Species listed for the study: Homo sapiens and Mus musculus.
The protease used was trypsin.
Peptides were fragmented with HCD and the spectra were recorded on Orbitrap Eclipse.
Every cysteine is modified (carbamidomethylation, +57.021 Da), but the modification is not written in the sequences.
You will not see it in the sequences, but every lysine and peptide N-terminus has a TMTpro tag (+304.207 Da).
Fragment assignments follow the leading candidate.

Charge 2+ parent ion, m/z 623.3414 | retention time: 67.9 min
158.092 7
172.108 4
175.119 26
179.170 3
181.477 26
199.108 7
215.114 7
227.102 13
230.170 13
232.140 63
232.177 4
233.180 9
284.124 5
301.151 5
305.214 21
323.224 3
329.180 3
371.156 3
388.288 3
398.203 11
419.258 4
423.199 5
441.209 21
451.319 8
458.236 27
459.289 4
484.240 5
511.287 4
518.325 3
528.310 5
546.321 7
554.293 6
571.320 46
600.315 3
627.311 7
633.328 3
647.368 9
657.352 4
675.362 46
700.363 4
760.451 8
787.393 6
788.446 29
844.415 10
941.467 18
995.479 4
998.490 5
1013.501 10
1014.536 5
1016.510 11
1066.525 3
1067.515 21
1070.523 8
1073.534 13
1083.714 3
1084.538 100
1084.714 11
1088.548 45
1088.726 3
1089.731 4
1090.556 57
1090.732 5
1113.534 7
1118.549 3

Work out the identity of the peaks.
| m/z | ion |
|---|---|
| 158.092 | y1-NH3 |
| 175.119 | y1 |
| 215.114 | y2-NH3 |
| 232.140 | y2 |
| 284.124 | internal-PEG |
| 305.214 | tag ion |
| 441.209 | y4-NH3 |
| 458.236 | y4 |
| 459.289 | b2 |
| 518.325 | a3 |
| 528.310 | b3-H2O |
| 546.321 | b3 |
| 554.293 | y5-NH3 |
| 571.320 | y5 |
| 647.368 | a4 |
| 657.352 | b4-H2O |
| 675.362 | b4 |
| 700.363 | y6 |
| 760.451 | a5 |
| 787.393 | y7 |
| 788.446 | b5 |
| 844.415 | y8 |
| 1014.536 | b7 |

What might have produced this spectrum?
PGSELPEGR
How sure: high, 99%
Alternative assignments: none

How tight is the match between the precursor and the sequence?
-0.2 ppm, based on a calculated m/z of 623.3416.

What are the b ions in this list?
b2, b3, b4, b5 and b7.

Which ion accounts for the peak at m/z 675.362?
m/z 675.362 is labelled b4, which refers to the first 4 residues (PGSE), charge 1+.

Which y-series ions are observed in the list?
y1, y2, y4, y5, y6, y7 and y8.